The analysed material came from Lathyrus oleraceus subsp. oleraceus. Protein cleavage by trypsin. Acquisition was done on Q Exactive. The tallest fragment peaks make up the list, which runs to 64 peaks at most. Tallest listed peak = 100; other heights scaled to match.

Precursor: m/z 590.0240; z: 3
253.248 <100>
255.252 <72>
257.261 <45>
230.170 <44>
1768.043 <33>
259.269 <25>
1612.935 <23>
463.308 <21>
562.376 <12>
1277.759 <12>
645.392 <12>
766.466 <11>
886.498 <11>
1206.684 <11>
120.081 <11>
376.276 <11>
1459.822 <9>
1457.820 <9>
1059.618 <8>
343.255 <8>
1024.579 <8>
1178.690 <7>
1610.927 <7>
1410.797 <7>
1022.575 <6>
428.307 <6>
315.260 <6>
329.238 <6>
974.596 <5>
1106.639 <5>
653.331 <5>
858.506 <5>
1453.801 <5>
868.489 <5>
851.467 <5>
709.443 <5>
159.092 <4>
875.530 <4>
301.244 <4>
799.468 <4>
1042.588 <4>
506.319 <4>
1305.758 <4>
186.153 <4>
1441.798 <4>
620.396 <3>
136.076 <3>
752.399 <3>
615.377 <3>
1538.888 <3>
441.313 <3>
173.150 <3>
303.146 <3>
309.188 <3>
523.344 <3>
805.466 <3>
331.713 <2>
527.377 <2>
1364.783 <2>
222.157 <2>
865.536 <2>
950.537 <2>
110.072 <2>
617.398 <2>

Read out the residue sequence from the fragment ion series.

The 3+ precursor at m/z 590.0240 corresponds to a neutral mass of 1767.050 Da.

y ions in order from the C-terminus, measured from water plus a proton (19.018):
y1 376.276: +357.258 = K(+229.16)
y2 463.308: +87.032 = S
y3 562.376: +99.068 = V
y4 709.443: +147.067 = F
y5 766.466: +57.023 = G
y6 865.536: +99.070 = V
y(n) 1106.639: +241.103 = residues not identified by this step
Last y ion to whole peptide (MH+): 661.42 = residues not identified by this step

b fragments, read from the N-terminus, starting with one proton (1.007):
b1 343.255: +342.248 = L/I with the terminal +229.16
b2 506.319: +163.064 = Y
b(n) 1059.618: +553.299 = residues not identified by this step
b(n) 1206.684: +147.066 = F
b(n) 1305.758: +99.074 = V
Difference between MH+ less water and the last b ion: 444.29 = a mass that would fit K(+229.16) + S

Given the precursor mass, the b ion at 506.319 and the y ion at 1106.639 break bonds that are 156.11 apart: R

Together the steps give (tmt)-LYR<gap 241.103>VGFVSK(tmt), with each open stretch written as its mass. Mass does not tell L from I, so L stands for either.

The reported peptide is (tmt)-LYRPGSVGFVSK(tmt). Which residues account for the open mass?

Gap 241.103 -> PGS (241.106)
The peptide's calculated mass is 1767.045 Da.

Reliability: very strong, 99%
Identified fragments:
m/z 120.08: F immonium
m/z 136.08: Y immonium
m/z 230.17: whole tag
m/z 315.26: a1
m/z 331.71: b3^2
m/z 343.26: b1
m/z 376.28: y1
m/z 463.31: y2
m/z 506.32: b2
m/z 562.38: y3
m/z 645.39: b3-NH3
m/z 709.44: y4
m/z 766.47: y5
m/z 799.47: b5-NH3
m/z 865.54: y6
m/z 886.50: b6-NH3
m/z 1042.59: b8-NH3
m/z 1059.62: b8
m/z 1106.64: y9
m/z 1178.69: a9
m/z 1206.68: b9
m/z 1277.76: a10
m/z 1305.76: b10
m/z 1768.04: p